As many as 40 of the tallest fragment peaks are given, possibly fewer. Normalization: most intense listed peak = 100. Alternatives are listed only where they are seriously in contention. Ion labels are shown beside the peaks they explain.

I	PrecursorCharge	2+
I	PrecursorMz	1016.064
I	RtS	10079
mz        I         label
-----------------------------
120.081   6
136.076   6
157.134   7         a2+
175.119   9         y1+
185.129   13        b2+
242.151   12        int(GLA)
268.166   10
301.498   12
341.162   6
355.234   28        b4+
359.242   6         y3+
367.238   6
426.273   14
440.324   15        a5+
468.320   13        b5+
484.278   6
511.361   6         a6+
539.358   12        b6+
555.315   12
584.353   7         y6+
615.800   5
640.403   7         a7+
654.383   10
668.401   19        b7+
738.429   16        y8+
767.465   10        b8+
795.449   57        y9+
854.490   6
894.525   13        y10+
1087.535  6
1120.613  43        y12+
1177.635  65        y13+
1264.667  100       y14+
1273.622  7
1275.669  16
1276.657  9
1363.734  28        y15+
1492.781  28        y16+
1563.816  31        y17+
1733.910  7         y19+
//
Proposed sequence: ALLGLAEVSGPEVGPGPGAALR
Probability correct: 99%
Could also be: none
Elemental formula: C90H151N25O28 | Theoretical neutral mass: 2030.1160 Da | Explained intensity: 80% | Source protein: Protein HGH1 homolog (HGH1, A0A8V0Y6C7) | Protein's organism: Gallus gallus | Neutral mass: 2030.113 Da | Order taken from the database: A1-L2, P11-E12, P15-G16, P17-A19, A20-L21

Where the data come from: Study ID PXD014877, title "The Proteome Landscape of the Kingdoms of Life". Peptides were produced with trypsin as the protease. Precursors were fragmented using HCD; instrument: Q Exactive.